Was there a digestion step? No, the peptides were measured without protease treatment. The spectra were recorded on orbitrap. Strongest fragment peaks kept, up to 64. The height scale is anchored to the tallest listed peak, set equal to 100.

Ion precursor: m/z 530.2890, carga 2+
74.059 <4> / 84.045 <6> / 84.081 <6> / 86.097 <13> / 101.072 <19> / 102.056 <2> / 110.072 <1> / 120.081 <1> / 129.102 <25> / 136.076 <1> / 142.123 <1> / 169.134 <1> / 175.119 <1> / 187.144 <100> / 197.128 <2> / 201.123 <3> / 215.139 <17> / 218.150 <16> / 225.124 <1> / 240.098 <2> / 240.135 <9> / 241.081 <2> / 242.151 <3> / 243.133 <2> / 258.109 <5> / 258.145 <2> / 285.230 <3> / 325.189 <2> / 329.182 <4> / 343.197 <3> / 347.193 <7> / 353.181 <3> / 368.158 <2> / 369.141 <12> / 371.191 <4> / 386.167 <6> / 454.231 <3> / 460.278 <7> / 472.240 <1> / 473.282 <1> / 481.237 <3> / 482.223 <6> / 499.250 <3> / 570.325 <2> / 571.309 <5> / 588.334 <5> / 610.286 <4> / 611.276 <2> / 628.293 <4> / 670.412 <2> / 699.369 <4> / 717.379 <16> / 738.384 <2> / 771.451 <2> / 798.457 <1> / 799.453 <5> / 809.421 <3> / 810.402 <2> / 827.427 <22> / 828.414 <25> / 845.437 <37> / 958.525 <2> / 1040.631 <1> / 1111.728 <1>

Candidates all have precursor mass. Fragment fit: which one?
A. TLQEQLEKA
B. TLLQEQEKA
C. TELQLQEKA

TLQEQLEKA (A). Looking at matched b and y ions, we get 10 for A, 5 for B and 5 for C.

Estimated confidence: 99%
Interpreted peaks: 74.059 -> a1; 84.045 -> imm(E-H2O); 84.081 -> imm(K-NH3); 86.097 -> imm(L/I); 101.072 -> imm(Q); 102.056 -> imm(E); 187.144 -> a2; 197.128 -> b2-H2O; 201.123 -> y2-NH3; 215.139 -> b2; 218.150 -> y2; 225.124 -> internal LE-H2O; 240.098 -> internal QE-H2O; 240.135 -> internal EK-H2O; 242.151 -> internal LQ; 243.133 -> internal LE; 258.109 -> internal QE; 258.145 -> internal EK; 325.189 -> b3-H2O; 329.182 -> y3-H2O; 343.197 -> b3; 347.193 -> y3; 353.181 -> internal LQE-H2O; 368.158 -> internal QEQ-H2O; 371.191 -> internal LQE; 386.167 -> internal QEQ; 454.231 -> b4-H2O; 460.278 -> y4; 472.240 -> b4; 499.250 -> internal LQEQ; 570.325 -> y5-H2O; 571.309 -> y5-NH3; 588.334 -> y5; 699.369 -> y6-H2O; 717.379 -> y6; 827.427 -> y7-H2O; 828.414 -> y7-NH3; 845.437 -> y7; 958.525 -> y8